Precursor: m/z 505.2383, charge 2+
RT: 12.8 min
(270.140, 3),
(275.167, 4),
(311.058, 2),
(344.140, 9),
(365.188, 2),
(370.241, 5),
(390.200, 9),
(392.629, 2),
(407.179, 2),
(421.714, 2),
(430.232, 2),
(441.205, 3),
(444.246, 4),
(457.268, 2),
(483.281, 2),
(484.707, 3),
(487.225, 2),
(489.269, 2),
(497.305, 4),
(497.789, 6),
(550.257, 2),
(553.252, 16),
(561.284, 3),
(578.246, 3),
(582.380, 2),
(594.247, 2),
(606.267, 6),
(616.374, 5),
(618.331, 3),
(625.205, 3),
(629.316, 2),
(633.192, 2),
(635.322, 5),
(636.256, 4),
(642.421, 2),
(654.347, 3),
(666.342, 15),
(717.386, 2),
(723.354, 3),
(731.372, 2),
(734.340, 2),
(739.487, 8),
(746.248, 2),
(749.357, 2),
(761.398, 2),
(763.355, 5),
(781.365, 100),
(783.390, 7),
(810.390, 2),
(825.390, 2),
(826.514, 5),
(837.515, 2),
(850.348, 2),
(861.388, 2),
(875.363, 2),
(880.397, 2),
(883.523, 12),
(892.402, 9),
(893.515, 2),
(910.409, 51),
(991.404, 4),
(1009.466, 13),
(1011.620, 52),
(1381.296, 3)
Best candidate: VEDLYDQK
Confidence in the match: high
Modified residues: none
Monoisotopic mass: 1008.4764 Da
Precursor error: -14.2 ppm
Intensity explained: 48%
Bonds covered: 6 of 7
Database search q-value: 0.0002
From protein: THIF-type NAD/FAD binding fold domain-containing protein (PDIGIT_LOCUS7589, A0A9W4UHQ6)
Position in protein: 476-483
Organism: Periconia digitata
Precursor neutral mass: 1008.462 Da
Fragment annotation:
(270.140, 3) ?,
(275.167, 4) y2,
(311.058, 2) ?,
(344.140, 9) b3,
(365.188, 2) ?,
(370.241, 5) ?,
(390.200, 9) y3,
(392.629, 2) ?,
(407.179, 2) ?,
(421.714, 2) ?,
(430.232, 2) ?,
(441.205, 3) ?,
(444.246, 4) ?,
(457.268, 2) ?,
(483.281, 2) ?,
(484.707, 3) ?,
(487.225, 2) ?,
(489.269, 2) ?,
(497.305, 4) ?,
(497.789, 6) ?,
(550.257, 2) ?,
(553.252, 16) y4,
(561.284, 3) ?,
(578.246, 3) ?,
(582.380, 2) ?,
(594.247, 2) ?,
(606.267, 6) ?,
(616.374, 5) ?,
(618.331, 3) ?,
(625.205, 3) ?,
(629.316, 2) ?,
(633.192, 2) ?,
(635.322, 5) ?,
(636.256, 4) ?,
(642.421, 2) ?,
(654.347, 3) ?,
(666.342, 15) y5,
(717.386, 2) ?,
(723.354, 3) ?,
(731.372, 2) ?,
(734.340, 2) ?,
(739.487, 8) ?,
(746.248, 2) ?,
(749.357, 2) ?,
(761.398, 2) ?,
(763.355, 5) y6-18,
(781.365, 100) y6,
(783.390, 7) ?,
(810.390, 2) ?,
(825.390, 2) ?,
(826.514, 5) ?,
(837.515, 2) ?,
(850.348, 2) ?,
(861.388, 2) ?,
(875.363, 2) ?,
(880.397, 2) ?,
(883.523, 12) ?,
(892.402, 9) y7-18,
(893.515, 2) ?,
(910.409, 51) y7,
(991.404, 4) ?,
(1009.466, 13) ?,
(1011.620, 52) ?,
(1381.296, 3) ?

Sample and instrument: Source organism: Periconia digitata. Sample conditions: strain: Y3 (CNCM I-4278); material: mycelium. Digest: trypsin. Mass spectrometer: timsTOF Pro.